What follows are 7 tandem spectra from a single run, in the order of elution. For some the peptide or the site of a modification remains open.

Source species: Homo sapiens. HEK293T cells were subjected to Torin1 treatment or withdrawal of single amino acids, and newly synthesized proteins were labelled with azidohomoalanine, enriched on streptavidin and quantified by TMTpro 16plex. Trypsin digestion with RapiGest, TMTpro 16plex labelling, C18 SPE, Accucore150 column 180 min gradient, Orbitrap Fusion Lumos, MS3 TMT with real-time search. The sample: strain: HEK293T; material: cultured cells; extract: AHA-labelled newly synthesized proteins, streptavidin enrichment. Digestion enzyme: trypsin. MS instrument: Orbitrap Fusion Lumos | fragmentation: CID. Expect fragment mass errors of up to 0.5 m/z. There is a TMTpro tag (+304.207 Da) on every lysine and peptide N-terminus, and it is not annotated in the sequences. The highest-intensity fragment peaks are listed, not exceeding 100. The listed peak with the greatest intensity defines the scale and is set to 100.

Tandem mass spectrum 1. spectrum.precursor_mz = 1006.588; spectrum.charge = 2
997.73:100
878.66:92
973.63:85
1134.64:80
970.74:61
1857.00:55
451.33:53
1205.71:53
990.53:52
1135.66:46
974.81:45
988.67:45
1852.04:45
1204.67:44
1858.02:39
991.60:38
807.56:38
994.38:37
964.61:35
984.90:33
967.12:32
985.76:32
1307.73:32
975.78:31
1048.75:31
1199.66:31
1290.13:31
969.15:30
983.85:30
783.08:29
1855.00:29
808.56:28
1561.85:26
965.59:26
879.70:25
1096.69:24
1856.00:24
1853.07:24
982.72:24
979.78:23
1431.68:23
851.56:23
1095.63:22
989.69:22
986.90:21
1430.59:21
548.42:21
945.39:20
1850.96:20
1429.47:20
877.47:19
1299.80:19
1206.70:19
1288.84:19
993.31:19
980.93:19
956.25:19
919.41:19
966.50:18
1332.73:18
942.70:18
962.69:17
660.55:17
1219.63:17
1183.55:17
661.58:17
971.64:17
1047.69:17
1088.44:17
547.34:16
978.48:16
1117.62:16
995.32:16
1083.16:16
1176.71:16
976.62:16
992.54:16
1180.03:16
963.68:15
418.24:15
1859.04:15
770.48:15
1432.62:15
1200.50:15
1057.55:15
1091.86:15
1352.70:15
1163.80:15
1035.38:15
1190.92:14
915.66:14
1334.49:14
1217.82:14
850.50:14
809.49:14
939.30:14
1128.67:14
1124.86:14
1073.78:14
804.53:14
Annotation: y1 451.33 | y8 1205.71 | y9 1352.70 | b1 418.24 | b2 547.34 | b3 660.55 | b4 807.56 | b8 1219.63 | b11 1561.85 | b10-NH3 1431.68 | parent-H2O^2+ 997.73 | y8 M+1 1206.70 | b10-NH3 M+1 1432.62
Top candidate: LELFPDQ(deam)ATQLK
Confidence: unlikely
Next best: LELFPDQATQ(deam)LK, unlikely

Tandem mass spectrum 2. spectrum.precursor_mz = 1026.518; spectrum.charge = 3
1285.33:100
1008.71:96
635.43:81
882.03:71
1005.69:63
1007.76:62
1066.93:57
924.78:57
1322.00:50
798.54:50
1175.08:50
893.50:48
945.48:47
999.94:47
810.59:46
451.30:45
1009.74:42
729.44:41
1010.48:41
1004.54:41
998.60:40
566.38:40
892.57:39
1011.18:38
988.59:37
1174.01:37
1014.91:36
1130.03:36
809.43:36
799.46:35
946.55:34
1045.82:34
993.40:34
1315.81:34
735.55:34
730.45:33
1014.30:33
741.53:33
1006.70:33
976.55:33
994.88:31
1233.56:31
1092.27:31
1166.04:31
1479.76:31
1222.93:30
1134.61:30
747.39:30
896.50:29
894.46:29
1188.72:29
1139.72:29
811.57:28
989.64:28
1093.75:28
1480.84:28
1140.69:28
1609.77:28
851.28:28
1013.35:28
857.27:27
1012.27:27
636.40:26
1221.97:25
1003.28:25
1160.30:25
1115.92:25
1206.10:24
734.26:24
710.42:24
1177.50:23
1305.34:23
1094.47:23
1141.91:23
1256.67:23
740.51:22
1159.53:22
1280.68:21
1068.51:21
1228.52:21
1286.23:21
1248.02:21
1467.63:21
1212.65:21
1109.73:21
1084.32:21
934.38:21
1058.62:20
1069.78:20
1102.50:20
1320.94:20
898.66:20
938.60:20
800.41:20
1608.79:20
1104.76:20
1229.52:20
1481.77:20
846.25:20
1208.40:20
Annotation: y1 451.30 | y3 635.43 | y4 798.54 | y5 945.48 | y15^2+ 1010.48 | y18^2+ 1166.04 | b3 747.39 | b6 1058.62 | b11^2+ 851.28 | b12^2+ 924.78 | b16^2+ 1066.93 | y9-NH3 1212.65 | b15-H2O^2+ 1008.71 | b20-H2O^2+ 1305.34 | y3 M+1 636.40 | y5 M+1 946.55
Top candidate: QWQPDVEWAQ(deam)QFGGAVM(ox)YPSK
Confidence: unlikely
Next best: QWQPDVEWAQQ(deam)FGGAVM(ox)YPSK, unlikely; QWQPDVEWAQQFGGAVM(ox)YPSK picked at isotope +1, unlikely

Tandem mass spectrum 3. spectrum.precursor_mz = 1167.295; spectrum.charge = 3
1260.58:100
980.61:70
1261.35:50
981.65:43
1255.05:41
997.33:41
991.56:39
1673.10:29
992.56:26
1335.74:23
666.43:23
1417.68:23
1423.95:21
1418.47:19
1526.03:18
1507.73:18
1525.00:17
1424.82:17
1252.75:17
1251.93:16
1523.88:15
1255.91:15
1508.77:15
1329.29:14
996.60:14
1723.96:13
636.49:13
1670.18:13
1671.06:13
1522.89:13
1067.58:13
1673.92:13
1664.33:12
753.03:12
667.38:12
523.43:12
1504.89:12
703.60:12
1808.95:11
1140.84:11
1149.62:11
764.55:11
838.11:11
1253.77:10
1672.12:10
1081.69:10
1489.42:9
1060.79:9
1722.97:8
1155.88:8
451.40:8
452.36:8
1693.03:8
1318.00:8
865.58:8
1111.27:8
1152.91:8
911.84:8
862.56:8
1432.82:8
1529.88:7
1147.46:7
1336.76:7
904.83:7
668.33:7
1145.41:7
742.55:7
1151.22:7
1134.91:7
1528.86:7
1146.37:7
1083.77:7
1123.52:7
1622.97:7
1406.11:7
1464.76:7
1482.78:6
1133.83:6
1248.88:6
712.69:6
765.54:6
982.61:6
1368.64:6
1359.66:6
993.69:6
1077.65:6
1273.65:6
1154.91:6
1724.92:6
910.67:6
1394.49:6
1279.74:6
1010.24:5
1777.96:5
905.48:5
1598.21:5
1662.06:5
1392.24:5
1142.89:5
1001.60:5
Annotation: y5 666.43 | y8 991.56 | y10 1522.89 | y12 1722.97 | y15^2+ 996.60 | y17^2+ 1111.27 | y18^2+ 1154.91 | y20^2+ 1260.58 | y23^2+ 1432.82 | y24^2+ 1489.42 | y25^2+ 1525.00 | b2 523.43 | b3 636.49 | b4 764.55 | b5 865.58 | b6 980.61 | b7 1077.65 | b9 1279.74 | b14 1777.96 | b18^2+ 1255.05 | b21^2+ 1417.68 | y10-H2O 1504.89 | y20-H2O^2+ 1251.93 | y9 or y23-H2O^2+ 1423.95 | y5 M+1 667.38 | b4 M+1 765.54 | b6 M+1 981.65 | y8 M+1 992.56
Top candidate: FAIQTDPN(deam)SNDGLVTVVKPIDFETNR
Confidence: possible
Next best: FAIQTDPNSNDGLVTVVKPIDFETN(deam)R, unlikely; FAIQTDPNSN(deam)DGLVTVVKPIDFETNR, unlikely
From protein: Cadherin-2 (CDH2, P19022) | Residues: 431-456

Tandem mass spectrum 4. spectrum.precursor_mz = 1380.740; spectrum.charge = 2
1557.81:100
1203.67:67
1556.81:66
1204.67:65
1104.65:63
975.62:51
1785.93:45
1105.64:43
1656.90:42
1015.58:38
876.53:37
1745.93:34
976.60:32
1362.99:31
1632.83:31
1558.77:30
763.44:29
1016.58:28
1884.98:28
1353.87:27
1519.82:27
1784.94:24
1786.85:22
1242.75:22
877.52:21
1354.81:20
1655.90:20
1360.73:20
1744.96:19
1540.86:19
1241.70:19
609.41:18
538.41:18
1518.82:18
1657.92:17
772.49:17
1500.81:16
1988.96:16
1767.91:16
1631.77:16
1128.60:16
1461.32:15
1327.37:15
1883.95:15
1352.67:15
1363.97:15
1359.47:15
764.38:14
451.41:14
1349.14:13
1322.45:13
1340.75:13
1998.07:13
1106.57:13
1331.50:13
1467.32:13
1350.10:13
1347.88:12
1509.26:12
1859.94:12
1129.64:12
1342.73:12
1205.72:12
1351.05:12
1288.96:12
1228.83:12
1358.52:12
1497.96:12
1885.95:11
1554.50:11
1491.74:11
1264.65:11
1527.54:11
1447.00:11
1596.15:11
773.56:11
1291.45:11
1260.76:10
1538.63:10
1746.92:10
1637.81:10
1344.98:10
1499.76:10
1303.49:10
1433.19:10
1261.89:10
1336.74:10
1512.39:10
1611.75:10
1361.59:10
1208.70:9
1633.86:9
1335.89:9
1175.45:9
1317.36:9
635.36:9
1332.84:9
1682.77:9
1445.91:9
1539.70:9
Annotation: y1 451.41 | y2 538.41 | y3 609.41 | y4 772.49 | y6 1015.58 | y7 1128.60 | y8 1241.70 | y10 1499.76 | y11 1556.81 | y12 1655.90 | y13 1784.94 | y14 1883.95 | b3 635.36 | b4 763.44 | b5 876.53 | b6 975.62 | b7 1104.65 | b8 1203.67 | b9 1260.76 | b11 1518.82 | b12 1631.77 | b13 1744.96 | y13-NH3 1767.91 | b9-H2O 1242.75 | b11-H2O 1500.81 | b4 M+1 764.38 | y4 M+1 773.56 | b5 M+1 877.52 | b6 M+1 976.60 | y6 M+1 1016.58 | b7 M+1 1105.64 | y7 M+1 1129.64 | b9 M+1 1261.89
Top candidate: NSEQIVEVGEELINEYASK picked at isotope +1
Confidence: likely
Next best: NSEQIVEVGEELIN(deam)EYASK, unlikely
From protein: ER membrane protein complex subunit 2 (EMC2, Q15006) | Residues: 29-47

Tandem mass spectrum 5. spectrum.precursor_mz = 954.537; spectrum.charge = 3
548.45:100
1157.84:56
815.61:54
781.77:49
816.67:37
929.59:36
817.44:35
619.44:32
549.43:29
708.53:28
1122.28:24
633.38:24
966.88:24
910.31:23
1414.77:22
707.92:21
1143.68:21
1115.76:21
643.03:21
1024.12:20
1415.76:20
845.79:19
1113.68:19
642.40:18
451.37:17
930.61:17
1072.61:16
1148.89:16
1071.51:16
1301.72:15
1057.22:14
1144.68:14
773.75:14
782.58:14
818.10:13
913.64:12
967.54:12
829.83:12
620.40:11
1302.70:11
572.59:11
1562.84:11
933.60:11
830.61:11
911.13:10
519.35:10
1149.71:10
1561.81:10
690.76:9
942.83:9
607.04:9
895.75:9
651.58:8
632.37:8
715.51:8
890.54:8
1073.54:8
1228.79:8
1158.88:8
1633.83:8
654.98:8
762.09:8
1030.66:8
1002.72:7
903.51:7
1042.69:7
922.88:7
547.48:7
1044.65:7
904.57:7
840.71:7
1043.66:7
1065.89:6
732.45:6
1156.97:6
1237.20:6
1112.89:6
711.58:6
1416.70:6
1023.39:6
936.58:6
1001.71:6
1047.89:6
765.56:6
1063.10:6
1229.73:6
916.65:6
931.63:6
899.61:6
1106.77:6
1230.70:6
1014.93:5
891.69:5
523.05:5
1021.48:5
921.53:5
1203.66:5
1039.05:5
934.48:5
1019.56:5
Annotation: none
Top candidate: no peptide assigned

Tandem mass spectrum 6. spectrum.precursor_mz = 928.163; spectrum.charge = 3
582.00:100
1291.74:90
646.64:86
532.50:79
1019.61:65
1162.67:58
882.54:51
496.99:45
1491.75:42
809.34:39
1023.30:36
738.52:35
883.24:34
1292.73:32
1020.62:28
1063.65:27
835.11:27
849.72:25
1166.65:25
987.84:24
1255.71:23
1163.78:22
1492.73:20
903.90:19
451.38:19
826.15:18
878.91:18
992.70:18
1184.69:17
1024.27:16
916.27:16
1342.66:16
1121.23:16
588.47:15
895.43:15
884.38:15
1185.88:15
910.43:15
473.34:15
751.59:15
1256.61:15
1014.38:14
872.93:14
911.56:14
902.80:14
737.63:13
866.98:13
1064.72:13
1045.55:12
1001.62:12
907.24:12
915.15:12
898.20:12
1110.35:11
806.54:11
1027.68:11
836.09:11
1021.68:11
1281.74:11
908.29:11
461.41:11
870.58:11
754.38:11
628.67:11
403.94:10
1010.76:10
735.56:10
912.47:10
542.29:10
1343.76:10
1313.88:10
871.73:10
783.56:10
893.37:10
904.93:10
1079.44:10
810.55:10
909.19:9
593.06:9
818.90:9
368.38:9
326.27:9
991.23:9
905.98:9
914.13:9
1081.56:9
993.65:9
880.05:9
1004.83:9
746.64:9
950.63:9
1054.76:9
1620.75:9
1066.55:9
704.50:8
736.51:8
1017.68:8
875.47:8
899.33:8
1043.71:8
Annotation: y5 542.29 | y7 738.52 | y8 809.34 | y10 1019.61 | y11 1166.65 | y12 1281.74 | y14 1491.75 | y15 1620.75 | b3 588.47 | b4 735.56 | b5 806.54 | b7 992.70 | b7^2+ 496.99 | b8 1063.65 | b8^2+ 532.50 | b9 1162.67 | b9^2+ 582.00 | b10 1291.74 | b10^2+ 646.64 | b12^2+ 751.59 | b14^2+ 882.54 | b16^2+ 987.84 | b17^2+ 1023.30 | b19^2+ 1121.23 | b7 M+1 993.65 | y10 M+1 1020.62 | b8 M+1 1064.72 | b9 M+1 1163.78 | b10 M+1 1292.73 | y14 M+1 1492.73
Top candidate: IVAFADAAVEPIDFPIAPVYAASM
Confidence: confident
Mods: only the fixed ones | Chemical formula: C125[13C]7H201N25[15N]2O36S | From protein: Acetyl-CoA acetyltransferase, mitochondrial (ACAT1, P24752) | Residues: 312-335

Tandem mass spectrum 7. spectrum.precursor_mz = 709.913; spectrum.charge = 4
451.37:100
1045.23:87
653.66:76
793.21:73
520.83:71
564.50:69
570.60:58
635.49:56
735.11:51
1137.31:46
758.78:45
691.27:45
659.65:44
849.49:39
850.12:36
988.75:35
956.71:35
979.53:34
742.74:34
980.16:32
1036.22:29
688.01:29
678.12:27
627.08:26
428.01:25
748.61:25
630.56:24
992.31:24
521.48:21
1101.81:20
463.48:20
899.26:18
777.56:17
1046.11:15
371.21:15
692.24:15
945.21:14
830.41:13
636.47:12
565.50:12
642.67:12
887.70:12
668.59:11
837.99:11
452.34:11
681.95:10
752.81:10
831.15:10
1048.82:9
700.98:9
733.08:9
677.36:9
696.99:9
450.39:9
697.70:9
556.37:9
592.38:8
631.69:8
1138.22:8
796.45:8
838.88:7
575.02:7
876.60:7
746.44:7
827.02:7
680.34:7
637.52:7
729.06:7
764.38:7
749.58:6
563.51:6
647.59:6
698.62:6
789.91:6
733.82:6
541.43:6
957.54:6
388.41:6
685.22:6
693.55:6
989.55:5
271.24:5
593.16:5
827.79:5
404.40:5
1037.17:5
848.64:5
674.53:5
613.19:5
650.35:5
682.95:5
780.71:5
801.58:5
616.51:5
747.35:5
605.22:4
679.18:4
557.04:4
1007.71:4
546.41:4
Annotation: y1 451.37 | y2 564.50 | y3 635.49 | y4 748.61 | y9^2+ 642.67 | y10^2+ 678.12 | y11^2+ 742.74 | y12^2+ 793.21 | y13^2+ 849.49 | y14^2+ 899.26 | y15^2+ 956.71 | y16^2+ 992.31 | y17^2+ 1048.82 | b1 404.40 | b2 541.43 | b4^2+ 371.21 | b5^2+ 428.01 | b6^2+ 463.48 | b7^2+ 520.83 | b8^2+ 570.60 | b9^2+ 627.08 | b10^2+ 677.36 | b12^2+ 777.56 | b13^2+ 827.02 | b14^2+ 876.60 | b15^2+ 945.21 | b16^2+ 988.75 | b17^2+ 1045.23 | b18^2+ 1101.81 | b19^2+ 1137.31 | y2-H2O 546.41 | b10-H2O^2+ 668.59 | b11-H2O^2+ 733.08 | b17-H2O^2+ 1036.22 | y1 M+1 452.34 | y2 M+1 565.50 | y3 M+1 636.47 | y4 M+1 749.58
Top candidate: VHAELADVLTEAVVDSILAIK + a sodium ion in place of a proton (+21.982 Da) (site open)
Confidence: probable
From protein: T-complex protein 1 subunit zeta (CCT6A, P40227) | Residues: 160-180